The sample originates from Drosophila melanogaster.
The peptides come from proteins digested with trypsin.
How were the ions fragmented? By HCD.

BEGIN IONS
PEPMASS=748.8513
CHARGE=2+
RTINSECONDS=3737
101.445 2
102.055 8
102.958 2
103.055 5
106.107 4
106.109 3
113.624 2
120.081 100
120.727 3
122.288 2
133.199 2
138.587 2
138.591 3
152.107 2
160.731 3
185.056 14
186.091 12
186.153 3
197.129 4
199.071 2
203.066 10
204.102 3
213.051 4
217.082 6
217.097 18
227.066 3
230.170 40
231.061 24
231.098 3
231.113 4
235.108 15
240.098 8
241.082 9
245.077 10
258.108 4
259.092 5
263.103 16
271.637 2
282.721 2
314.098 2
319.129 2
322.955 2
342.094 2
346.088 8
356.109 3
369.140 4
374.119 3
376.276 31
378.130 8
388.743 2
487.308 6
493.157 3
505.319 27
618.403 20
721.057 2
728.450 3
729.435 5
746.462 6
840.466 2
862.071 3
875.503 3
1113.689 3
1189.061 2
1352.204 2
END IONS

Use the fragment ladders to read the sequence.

The precursor ion (m/z 748.8513, charge 2+) has a neutral mass of 1495.688 Da.

y series, read from the C-terminus, starting from water plus a proton (19.018):
y1 376.276: +357.258 = K(+229.16)
y2 505.319: +129.043 = E
y3 618.403: +113.084 = L/I
y4 746.462: +128.059 = Q
y5 875.503: +129.041 = E
Taking the last y ion from MH+ leaves 621.19 = a gap that this step does not resolve

b ions: N-terminus first, starting mass one proton (1.007):
b2 263.103: +262.096 = perhaps D + F, or M + M (order unknown)
b3 378.130: +115.027 = D
b4 493.157: +115.027 = D

Joining the ladders at b 493.157 and y 875.503: 129.04 = E

Reading, N- to C-terminus: {262.096}DDEEQLEK(tmt) (unresolved stretches are given as masses). L is written for L/I.

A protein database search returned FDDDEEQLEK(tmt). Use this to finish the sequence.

Gap 262.096 -> FD (262.095)
Calculated mass 1495.688 Da; observed 1495.688 Da.

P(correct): 0.99
Ion assignments: 120.081 immonium F, 230.170 intact tag, 376.276 y1, 505.319 y2, 231.061 int DD, 618.403 y3, 263.103 b2, 235.108 a2, 245.077 int DE, 203.066 int DD-CO, 241.082 int EE-H2O, 346.088 int DDD, 378.130 b3, 102.055 immonium E, 240.098 int EQ-H2O, 217.082 int DE-CO, 487.308 y2-H2O, 746.462 y4, 259.092 int EE, 729.435 y4-NH3, 258.108 int EQ, 227.066 int DE-H2O, 875.503 y5, 728.450 y4-H2O, 356.109 int DEE-H2O, 493.157 b4, 374.119 int DEE, 231.098 int EE-CO